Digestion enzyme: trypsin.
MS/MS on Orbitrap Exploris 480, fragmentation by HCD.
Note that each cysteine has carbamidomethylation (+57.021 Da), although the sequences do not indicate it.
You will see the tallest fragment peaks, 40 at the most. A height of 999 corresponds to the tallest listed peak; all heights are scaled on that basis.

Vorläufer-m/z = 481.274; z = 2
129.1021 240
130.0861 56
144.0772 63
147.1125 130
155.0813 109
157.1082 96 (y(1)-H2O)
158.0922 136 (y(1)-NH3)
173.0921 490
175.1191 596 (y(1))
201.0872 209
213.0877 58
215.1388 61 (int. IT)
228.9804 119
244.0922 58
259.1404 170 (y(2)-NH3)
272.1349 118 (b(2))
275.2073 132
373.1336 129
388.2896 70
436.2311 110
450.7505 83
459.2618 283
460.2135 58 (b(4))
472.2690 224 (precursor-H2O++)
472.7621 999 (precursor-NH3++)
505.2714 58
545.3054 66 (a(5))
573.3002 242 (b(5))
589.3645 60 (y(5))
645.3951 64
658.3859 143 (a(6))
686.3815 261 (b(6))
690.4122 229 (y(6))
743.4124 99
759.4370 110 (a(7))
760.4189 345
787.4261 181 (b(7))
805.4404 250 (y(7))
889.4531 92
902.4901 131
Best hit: RDTSIITR 99%
Monoisotopic mass: 960.5352 Da; Share of listed intensity explained: 56%; Bond coverage: 7 of 7; Measured neutral mass: 960.533 Da; Order not shown by the fragments: none